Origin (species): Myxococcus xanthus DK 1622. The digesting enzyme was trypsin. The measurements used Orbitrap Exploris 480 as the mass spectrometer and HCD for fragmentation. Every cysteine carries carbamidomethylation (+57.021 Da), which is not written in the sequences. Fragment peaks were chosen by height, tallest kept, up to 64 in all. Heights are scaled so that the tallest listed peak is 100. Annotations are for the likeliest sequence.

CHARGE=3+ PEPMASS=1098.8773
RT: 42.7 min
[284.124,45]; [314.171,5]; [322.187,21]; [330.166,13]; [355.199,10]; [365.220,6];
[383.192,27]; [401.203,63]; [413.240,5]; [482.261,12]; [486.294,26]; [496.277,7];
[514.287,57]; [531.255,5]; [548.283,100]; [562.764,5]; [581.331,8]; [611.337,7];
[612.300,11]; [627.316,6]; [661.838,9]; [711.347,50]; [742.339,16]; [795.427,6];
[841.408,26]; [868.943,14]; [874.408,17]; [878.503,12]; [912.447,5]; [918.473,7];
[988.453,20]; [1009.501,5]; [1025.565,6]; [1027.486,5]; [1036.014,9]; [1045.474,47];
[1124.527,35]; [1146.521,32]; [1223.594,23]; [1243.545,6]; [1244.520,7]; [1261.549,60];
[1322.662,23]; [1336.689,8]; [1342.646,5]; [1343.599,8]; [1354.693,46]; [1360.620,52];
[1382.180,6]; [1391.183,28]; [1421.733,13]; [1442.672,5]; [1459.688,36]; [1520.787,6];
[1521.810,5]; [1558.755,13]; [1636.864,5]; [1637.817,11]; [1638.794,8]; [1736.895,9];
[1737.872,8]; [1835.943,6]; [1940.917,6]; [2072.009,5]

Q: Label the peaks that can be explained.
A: 322.187 y2, 548.283 y4, 711.347 y5, 874.408 y6, 988.453 y7, 1045.474 y8, 1146.521 y9, 1261.549 y10, 1360.620 y11, 1459.688 y12, 1558.755 y13, 1342.646 y24(2+), 1391.183 y25(2+), 401.203 b4, 514.287 b5, 611.337 b6, 878.503 b9, 1025.565 b10, 1354.693 b13, 1637.817 b16, 1835.943 b18, 531.255 y4-NH3, 1243.545 y10-H2O, 1244.520 y10-NH3, 1343.599 y11-NH3, 1442.672 y12-NH3, 1382.180 y25-H2O(2+), 383.192 b4-H2O, 496.277 b5-H2O, 1336.689 b13-H2O, 486.294 a5, 284.124 int. PAD, 314.171 int. DVV, 330.166 int. ITD, 365.220 int. LPPG, 413.240 int. DVVV, 482.261 int. PADVV, 581.331 int. PADVVV, 627.316 int. PPGLFD

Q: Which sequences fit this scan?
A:
- AITDLPPGLFDDVPADVVVVDTGNYYPEFR, confident

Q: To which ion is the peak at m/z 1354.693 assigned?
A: The ion observed at m/z 1354.693 is b13. It represents the first 13 residues (AITDLPPGLFDDV), charge 1+.

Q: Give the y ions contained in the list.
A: y2, y4, y5, y6, y7, y8, y9, y10, y11, y12, y13, y24 and y25.

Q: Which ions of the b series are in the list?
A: b4, b5, b6, b9, b10, b13, b16 and b18.